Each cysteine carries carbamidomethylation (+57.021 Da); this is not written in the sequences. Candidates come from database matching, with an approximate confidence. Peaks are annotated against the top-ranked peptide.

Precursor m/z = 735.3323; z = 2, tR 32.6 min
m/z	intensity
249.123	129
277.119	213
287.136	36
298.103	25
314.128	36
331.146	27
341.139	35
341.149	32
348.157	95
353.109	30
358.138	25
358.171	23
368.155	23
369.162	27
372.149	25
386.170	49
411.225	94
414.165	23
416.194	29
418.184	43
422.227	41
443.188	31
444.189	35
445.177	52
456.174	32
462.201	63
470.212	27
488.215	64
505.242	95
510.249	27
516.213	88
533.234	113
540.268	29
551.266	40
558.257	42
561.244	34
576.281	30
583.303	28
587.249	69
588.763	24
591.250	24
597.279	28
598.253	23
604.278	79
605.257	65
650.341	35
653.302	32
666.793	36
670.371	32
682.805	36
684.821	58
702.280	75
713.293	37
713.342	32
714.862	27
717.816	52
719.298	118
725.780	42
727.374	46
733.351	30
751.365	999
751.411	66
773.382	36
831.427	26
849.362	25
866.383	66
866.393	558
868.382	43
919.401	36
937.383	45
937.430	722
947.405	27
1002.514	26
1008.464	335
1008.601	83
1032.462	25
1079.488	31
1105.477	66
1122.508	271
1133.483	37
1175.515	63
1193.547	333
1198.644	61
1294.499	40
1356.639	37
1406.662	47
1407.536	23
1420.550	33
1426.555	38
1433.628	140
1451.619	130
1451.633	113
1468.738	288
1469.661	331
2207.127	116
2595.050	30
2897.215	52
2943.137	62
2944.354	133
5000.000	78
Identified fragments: 411.225 = y3 +YTK | 540.268 = y4 +E | 751.365 = y6 +PN | 866.393 = y7 +D | 937.430 = y8 +A | 1008.464 = y9 +A | 1122.508 = y10 +N | 1193.547 = y11 +A | 597.279 = y11^2+ | 277.119 = b2 +FE | 348.157 = b3 +A | 462.201 = b4 +N | 533.234 = b5 +A | 604.278 = b6 +A | 719.298 = b7 +D | 733.351 = y6-18 | 849.362 = y7-17 | 1105.477 = y10-17 | 588.763 = y11-17^2+ | 444.189 = b4-18 | 445.177 = b4-17 | 516.213 = b5-17 | 587.249 = b6-17 | 702.280 = b7-17 | 249.123 = a2 | 505.242 = a5 | 576.281 = a6 | 1469.661 = parent | 341.149 = PNE internal | 386.170 = EANA internal | 456.174 = DPNE internal | 605.257 = PNEYT internal
Peptide: FEANAADPNEYTK
Estimated confidence: 99%
Could also be: none close
Chemical formula: C64H92N16O24
Matched intensity: 62%
Bonds covered: 8 of 12
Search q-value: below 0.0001
Protein: T-complex protein 11-like protein 1 (EDS130_LOCUS9611, A0A813ZEF0)
Measured neutral mass: 1468.650 Da
Stretches of unproven order: F1-E2, P8-N9, Y11-K13

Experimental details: Organism: Adineta vaga. Soluble protein extraction by Dounce lysis, dialysis, FASP tryptic digestion, nanoUHPLC (C18 25 cm) on timsTOF Pro (Bruker) nanoLC-MS/MS. Sample conditions: material: whole animal soluble protein extract. Proteolysis: trypsin. MS used: timsTOF Pro.